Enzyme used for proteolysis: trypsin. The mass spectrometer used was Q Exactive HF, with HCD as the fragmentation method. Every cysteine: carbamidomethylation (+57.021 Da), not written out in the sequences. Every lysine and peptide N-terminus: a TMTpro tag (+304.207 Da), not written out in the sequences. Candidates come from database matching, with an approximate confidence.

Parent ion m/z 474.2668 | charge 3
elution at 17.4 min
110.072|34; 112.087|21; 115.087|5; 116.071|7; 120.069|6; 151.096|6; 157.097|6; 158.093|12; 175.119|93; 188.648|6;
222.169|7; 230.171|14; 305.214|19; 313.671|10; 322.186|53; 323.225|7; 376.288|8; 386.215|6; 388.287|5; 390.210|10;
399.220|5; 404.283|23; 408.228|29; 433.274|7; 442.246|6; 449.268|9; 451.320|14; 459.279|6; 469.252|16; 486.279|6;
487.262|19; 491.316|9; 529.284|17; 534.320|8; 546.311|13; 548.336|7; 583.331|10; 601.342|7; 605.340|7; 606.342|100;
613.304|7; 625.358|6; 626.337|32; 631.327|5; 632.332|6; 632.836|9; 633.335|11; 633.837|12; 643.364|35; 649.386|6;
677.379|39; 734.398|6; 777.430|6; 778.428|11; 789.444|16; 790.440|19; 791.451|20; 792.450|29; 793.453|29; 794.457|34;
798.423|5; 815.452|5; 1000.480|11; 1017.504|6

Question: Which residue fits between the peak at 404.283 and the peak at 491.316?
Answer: Taking the difference yields 87.033, in agreement with serine (S), residue mass 87.032.

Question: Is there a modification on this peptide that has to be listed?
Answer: Nope.

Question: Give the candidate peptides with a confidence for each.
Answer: VSDATPSAGRR
P(correct): 99%

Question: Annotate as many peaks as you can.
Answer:
immonium R-NH3	112.087
y1-NH3	158.093
y1	175.119
whole tag	305.214
y6-NH3²⁺	313.671
y6²⁺	322.186
a1	376.288
y8-H2O²⁺	399.220
b1	404.283
y8²⁺	408.228
y4	459.279
PSAGR internal	469.252
b2	491.316
y5-NH3	529.284
y5	546.311
b3	606.342
y6-H2O	625.358
y6-NH3	626.337
y6	643.364
a4	649.386
b4	677.379
b5	778.428
y8-NH3	798.423
y8	815.452
y10-NH3	1000.480
y10	1017.504

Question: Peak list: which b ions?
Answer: b1, b2, b3, b4 and b5.